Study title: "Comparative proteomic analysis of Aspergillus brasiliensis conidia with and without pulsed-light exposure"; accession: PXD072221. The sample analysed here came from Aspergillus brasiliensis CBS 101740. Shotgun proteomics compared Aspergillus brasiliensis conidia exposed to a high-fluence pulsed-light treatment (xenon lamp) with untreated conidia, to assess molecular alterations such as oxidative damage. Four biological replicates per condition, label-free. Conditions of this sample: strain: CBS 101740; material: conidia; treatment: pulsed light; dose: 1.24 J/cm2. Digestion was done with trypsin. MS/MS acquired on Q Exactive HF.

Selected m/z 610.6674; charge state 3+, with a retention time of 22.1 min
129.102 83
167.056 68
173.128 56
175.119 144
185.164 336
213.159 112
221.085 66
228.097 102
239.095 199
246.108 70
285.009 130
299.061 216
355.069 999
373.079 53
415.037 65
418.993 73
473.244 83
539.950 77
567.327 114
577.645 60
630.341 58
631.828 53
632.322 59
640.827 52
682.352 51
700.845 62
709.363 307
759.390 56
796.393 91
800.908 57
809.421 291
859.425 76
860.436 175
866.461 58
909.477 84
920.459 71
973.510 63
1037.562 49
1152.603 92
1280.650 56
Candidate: VISIHQDKLNDYTKR
Assignment confidence: 99%
Elemental formula: C80H132N24O25
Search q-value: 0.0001
From protein: Nephrocystin 3-like N-terminal domain-containing protein (ASPBRDRAFT_211648, A0A1L9U3L0)
Species: Aspergillus brasiliensis
Peak labels:
185.164  a2
709.363  y11(2+)
809.421  y13(2+)
175.119  y1
567.327  y4
213.159  b2
1152.603  y9
796.393  y6
909.477  y7
539.950  y13(3+)
700.845  y11-NH3(2+)
577.645  y14(3+)
632.322  y10-NH3(2+)
800.908  y13-NH3(2+)
1280.650  y10
631.828  y10-H2O(2+)
640.827  y10(2+)
682.352  y5